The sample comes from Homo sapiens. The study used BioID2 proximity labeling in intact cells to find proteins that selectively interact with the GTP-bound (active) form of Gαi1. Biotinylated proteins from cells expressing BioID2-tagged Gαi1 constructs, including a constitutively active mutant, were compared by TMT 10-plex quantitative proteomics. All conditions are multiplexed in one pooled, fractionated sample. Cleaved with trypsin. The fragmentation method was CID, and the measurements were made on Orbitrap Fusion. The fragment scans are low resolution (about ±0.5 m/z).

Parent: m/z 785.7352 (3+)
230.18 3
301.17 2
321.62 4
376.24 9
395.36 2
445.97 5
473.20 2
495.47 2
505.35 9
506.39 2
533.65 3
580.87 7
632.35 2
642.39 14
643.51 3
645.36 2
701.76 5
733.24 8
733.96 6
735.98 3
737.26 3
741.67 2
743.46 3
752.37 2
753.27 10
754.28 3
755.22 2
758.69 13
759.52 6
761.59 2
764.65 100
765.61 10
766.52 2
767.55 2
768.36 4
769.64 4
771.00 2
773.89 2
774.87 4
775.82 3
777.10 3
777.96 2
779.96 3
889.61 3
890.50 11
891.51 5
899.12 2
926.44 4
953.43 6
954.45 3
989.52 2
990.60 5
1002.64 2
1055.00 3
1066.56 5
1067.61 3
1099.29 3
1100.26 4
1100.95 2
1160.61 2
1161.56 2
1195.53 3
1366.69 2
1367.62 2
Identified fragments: 376.24: y1 | 395.36: y4^2 | 495.47: y6^2 | 505.35: y2 | 506.39: y2 13C | 580.87: y8^2 | 642.39: y3 | 643.51: y3 13C | 645.36: y9^2 | 737.26: b5 | 774.87: b13-18^2 | 890.50: y5 | 891.51: y5 13C | 953.43: b7 | 954.45: b7 13C | 989.52: y6 | 990.60: b16^2 | 1066.56: b8 | 1067.61: b8 13C | 1160.61: y8 | 1161.56: y8 13C | 1195.53: b9 | 1366.69: b11 | 1367.62: b11 13C
Proposed sequence: [TMT6plex]-VSM[Oxidation]SSSEIEGNVTFHEK[TMT6plex]
How sure: very high, 99%
Elemental formula: C95[13C]8H165N23[15N]2O35S
Calculated monoisotopic mass: 2354.1830 Da
Precursor mass error: +0.3 ppm
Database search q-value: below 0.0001
Source protein: Protein AHNAK2 (AHNAK2, Q8IVF2)
Taxon: Homo sapiens
Order taken from the database: V1-S5, S6-E7, G10-N11